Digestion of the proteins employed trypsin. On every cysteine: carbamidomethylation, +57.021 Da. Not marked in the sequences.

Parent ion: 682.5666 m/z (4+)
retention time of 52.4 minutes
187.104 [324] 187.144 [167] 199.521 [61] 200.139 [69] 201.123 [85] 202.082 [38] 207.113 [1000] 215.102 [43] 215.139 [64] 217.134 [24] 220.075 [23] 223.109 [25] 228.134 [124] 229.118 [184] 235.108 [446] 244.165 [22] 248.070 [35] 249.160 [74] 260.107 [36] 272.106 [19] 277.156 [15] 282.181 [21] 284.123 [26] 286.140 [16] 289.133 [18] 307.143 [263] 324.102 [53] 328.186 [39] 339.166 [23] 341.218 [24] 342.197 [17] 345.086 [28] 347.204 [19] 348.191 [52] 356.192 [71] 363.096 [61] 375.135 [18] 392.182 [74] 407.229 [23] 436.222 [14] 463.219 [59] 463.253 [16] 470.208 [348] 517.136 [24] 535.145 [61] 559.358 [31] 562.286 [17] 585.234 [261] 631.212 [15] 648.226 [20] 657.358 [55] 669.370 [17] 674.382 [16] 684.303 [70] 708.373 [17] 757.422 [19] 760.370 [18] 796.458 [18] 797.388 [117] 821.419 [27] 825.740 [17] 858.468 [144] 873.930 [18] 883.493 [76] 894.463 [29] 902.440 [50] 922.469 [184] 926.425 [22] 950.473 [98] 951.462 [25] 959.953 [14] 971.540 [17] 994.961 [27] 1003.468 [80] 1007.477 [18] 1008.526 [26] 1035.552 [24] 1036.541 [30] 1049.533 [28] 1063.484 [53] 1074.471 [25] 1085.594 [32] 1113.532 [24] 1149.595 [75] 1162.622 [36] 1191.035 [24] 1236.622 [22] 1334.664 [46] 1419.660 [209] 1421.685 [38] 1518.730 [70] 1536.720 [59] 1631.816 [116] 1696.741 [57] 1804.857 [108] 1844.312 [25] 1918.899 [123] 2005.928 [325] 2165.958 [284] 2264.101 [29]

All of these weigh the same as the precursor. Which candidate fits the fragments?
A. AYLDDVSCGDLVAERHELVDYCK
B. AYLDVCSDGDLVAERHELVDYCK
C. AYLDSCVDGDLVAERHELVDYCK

Answer: B
Number of matched b and y ions: 15 for A, 21 for B and 17 for C.

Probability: 99%
Peak assignments: y2 at 307.143, y3 at 470.208, y4 at 585.234, y5 at 684.303, y6 at 797.388, y7 at 926.425, y8 at 1063.484, y11 at 1419.660, y12 at 1518.730, y13 at 1631.816, y14^2 at 873.930, y15^2 at 902.440, y16 at 1918.899, y16^2 at 959.953, y17 at 2005.928, y17^2 at 1003.468, y18 at 2165.958, b2 at 235.108, b3 at 348.191, b4 at 463.219, b5 at 562.286, y2-18 at 289.133, y17-17^2 at 994.961, y18-18^2 at 1074.471, a2 at 207.113, internal LD-28 at 201.123, internal DV at 215.102, internal CS-28 at 220.075, internal LD at 229.118, internal CS at 248.070, internal YL-28 at 249.160, internal VC at 260.107, internal YL at 277.156, internal GDL at 286.140, internal YC at 324.102, internal LDV at 328.186, internal CSD-18 at 345.086, internal CSD at 363.096, internal DVC at 375.135, internal YLD at 392.182